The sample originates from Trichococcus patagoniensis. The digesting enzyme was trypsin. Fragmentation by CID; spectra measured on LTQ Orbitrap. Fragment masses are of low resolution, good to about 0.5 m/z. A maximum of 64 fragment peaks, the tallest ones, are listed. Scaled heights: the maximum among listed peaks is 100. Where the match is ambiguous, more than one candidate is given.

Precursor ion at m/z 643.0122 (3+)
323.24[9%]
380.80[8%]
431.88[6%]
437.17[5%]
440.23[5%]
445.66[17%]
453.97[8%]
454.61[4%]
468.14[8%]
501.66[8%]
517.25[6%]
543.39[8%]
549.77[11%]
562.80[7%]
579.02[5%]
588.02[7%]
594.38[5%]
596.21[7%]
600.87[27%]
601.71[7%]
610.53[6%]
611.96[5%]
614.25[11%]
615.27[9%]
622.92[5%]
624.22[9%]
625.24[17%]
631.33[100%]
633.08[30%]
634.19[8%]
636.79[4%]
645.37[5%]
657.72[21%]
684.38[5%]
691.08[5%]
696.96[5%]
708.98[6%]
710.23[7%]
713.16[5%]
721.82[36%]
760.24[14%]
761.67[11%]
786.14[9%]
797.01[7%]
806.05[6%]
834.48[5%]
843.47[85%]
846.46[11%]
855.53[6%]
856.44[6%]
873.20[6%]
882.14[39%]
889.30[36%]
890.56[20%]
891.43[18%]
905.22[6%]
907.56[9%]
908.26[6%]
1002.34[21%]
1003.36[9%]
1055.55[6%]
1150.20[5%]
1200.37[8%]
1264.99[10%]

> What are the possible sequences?
QINEKNPTLEDKEAVAK (prob. 0.99)

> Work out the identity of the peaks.
323.24 y6 2+, 445.66 y8 2+, 468.14 b4-NH3, 501.66 y9 2+, 517.25 y5, 543.39 y10-H2O 2+, 596.21 b5-NH3, 600.87 y11 2+, 633.08 b11-H2O 2+ or b11-NH3 2+, 645.37 y6, 657.72 y12 2+, 710.23 b6-NH3, 721.82 y13 2+, 760.24 y7, 761.67 b13-H2O 2+ or b13-NH3 2+, 786.14 y14 2+, 843.47 y15 2+, 846.46 b15-H2O 2+, 855.53 b15 2+, 882.14 b16-H2O 2+, 889.30 y8, 1002.34 y9, 1003.36 y9 iso1, 1200.37 y11

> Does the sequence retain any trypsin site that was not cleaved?
2 missed, following K5 and K12.